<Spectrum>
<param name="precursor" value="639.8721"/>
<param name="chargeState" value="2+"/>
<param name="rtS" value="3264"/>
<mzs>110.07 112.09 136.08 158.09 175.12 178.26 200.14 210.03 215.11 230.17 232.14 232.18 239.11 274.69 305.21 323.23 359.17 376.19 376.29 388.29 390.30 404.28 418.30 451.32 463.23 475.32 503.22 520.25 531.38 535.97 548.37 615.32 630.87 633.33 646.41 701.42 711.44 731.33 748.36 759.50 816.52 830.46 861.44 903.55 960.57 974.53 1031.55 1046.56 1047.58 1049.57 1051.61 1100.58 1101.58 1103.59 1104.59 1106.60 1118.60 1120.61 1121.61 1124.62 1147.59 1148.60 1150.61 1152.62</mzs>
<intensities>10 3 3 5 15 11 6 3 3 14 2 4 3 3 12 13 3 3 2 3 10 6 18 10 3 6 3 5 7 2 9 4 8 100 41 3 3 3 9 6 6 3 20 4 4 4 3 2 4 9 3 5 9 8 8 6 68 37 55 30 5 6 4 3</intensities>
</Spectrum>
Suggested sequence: (+304.21)-ILDLGSGSGR [99%]
PTMs: a TMTpro tag on the N-terminus; Intensity explained: 43%; Bonds covered: 9 of 9; Protein: Arsenite methyltransferase (As3mt, Q91WU5); Protein's organism: Mus musculus; Precursor neutral mass: 1277.730 Da; Order not shown by the fragments: none
Matched peaks: 175.12 is y(1) | 232.14 is y(2) | 376.19 is y(4) | 463.23 is y(5) | 520.25 is y(6) | 633.33 is y(7) | 748.36 is y(8) | 861.44 is y(9) | 418.30 is b(1) | 531.38 is b(2) | 646.41 is b(3) | 759.50 is b(4) | 816.52 is b(5) | 903.55 is b(6) | 960.57 is b(7) | 158.09 is y(1)-NH3 | 215.11 is y(2)-NH3 | 359.17 is y(4)-NH3 | 503.22 is y(6)-NH3 | 615.32 is y(7)-H2O | 731.33 is y(8)-NH3 | 390.30 is a(1) | 630.87 is parent-H2O++ | 112.09 is Imm-R-NH3 | 305.21 is intact tag

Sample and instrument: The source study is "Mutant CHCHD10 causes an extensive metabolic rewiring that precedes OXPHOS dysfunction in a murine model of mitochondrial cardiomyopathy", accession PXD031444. The sample is from Mus musculus. Sample details: material: heart. Proteins were digested with trypsin. Instrument: Orbitrap Fusion Lumos (fragmentation by HCD).